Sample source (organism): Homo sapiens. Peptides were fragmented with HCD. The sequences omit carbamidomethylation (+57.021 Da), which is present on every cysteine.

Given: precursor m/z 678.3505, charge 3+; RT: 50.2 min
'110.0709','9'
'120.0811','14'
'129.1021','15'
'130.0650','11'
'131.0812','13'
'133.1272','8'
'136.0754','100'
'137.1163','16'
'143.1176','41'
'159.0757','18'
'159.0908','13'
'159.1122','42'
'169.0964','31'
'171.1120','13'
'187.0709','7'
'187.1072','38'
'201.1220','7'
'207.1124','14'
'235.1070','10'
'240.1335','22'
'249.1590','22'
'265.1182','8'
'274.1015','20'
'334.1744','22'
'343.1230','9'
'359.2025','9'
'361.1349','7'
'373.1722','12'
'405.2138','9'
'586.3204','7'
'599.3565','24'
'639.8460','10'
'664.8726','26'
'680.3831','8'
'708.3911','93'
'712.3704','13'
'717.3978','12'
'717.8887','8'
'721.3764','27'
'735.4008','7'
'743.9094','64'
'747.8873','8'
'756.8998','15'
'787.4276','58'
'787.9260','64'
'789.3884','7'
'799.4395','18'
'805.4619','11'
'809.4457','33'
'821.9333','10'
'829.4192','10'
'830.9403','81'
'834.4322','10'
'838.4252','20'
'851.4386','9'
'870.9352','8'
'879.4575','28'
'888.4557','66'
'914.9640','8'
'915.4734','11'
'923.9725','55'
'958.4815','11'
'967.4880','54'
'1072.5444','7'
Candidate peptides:
1) VSADSSASMNSGVLLVRPSR (prob. 0.99)
Modifications: none
Monoisotopic mass: 2032.0371 Da
Precursor error: -3.7 ppm
Backbone bonds with an ion: 10 of 19
Organism: Homo sapiens
Neutral mass: 2032.030 Da
Labelled peaks: y3+ at 359.2025, y11++ at 599.3565, y12++ at 664.8726, y13++ at 708.3911, y14++ at 743.9094, y15++ at 787.4276, y16++ at 830.9403, y17++ at 888.4557, y18++ at 923.9725, y19++ at 967.4880, b2+ at 187.1072, b4+ at 373.1722, y14-NH3++ at 735.4008, y16-H2O++ at 821.9333, y17-H2O++ at 879.4575, y18-H2O++ at 914.9640, y19-H2O++ at 958.4815, b2-H2O+ at 169.0964, b3-H2O+ at 240.1335, b17-NH3++ at 829.4192, a2+ at 159.1122, SA-CO internal at 131.0812, SA internal at 159.0757, AD internal at 187.0709, SAD internal at 274.1015, SADS internal at 361.1349, y15++ 13C at 787.9260, y18-H2O++ 13C at 915.4734